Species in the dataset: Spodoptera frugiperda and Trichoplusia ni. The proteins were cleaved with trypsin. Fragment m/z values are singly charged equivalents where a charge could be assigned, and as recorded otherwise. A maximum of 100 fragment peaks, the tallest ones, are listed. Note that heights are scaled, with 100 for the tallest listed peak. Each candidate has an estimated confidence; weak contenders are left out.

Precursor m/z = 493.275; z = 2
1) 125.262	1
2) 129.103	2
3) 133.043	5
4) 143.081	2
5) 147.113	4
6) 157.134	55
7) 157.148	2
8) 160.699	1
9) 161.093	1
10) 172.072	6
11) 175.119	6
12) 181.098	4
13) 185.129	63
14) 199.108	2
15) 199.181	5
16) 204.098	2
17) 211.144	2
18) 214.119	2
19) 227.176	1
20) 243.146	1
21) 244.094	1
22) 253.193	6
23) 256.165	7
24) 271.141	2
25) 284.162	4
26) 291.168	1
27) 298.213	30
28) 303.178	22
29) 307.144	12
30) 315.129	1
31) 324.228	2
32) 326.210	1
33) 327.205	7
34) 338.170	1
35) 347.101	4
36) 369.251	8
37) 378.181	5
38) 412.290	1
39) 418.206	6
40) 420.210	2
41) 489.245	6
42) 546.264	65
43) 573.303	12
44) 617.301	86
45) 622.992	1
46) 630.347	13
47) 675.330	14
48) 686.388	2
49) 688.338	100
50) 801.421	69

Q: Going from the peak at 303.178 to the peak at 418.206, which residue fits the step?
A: Gap 115.028: aspartate (D), residue mass 115.027.

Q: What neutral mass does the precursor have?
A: 984.535 Da, the result of (m/z minus 1.00728) times 2.

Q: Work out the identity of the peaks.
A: 143.08 int(AA); 157.13 a2; 175.12 y1; 185.13 b2; 199.18 int(LL-CO); 227.18 int(LL); 244.09 int(GAD); 256.17 int(LAA); 271.14 int(AAGA); 298.21 b3; 303.18 y3; 315.13 int(AGAD); 369.25 b4; 418.21 y4; 489.25 y5; 546.26 y6; 617.30 y7; 688.34 y8; 801.42 y9

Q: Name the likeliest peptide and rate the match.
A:
1. ALLAAGADAGR: almost certain, 99%